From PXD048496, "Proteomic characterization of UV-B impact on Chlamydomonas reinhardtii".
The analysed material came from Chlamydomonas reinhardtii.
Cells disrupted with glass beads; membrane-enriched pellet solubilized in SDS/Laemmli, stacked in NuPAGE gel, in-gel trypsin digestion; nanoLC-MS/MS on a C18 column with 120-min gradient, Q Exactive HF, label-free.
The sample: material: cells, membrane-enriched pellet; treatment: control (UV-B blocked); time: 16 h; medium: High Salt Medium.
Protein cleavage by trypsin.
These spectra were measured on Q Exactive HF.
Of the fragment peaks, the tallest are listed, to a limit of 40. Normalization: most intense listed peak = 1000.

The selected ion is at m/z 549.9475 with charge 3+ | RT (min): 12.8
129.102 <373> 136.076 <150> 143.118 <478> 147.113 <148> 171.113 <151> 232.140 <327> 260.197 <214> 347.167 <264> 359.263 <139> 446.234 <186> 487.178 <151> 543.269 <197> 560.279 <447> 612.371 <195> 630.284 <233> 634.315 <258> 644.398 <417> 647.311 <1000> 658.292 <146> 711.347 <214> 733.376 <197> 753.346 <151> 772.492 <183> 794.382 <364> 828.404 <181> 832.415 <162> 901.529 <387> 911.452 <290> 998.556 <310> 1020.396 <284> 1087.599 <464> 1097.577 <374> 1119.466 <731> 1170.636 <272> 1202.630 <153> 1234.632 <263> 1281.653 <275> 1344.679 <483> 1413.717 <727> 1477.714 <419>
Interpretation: AVDQM(ox)ADEKGEVVIK, 99%
PTMs: oxidation on M5
Explained intensity: 44%
Backbone bonds with an ion: 9 of 14
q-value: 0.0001
From protein: Succinate--CoA ligase [ADP-forming] subunit beta, mitochondrial (CHLRE_17g703700v5, A8IQ05)
Order taken from the database: A1-V2, D3-Q4, A6-D7, G10-V12
Assignments:
y13-CH4SO 1413.717
y12-H2O 1344.679
a2 143.118
y10 1087.599
y13 1477.714
y6 644.398
y8 901.529
y1-H2O 129.102
y9-H2O 998.556
y11-CH4SO 1170.636
y11 1234.632
y2 260.197
y7 772.492
b2 171.113
y1 147.113
y3 359.263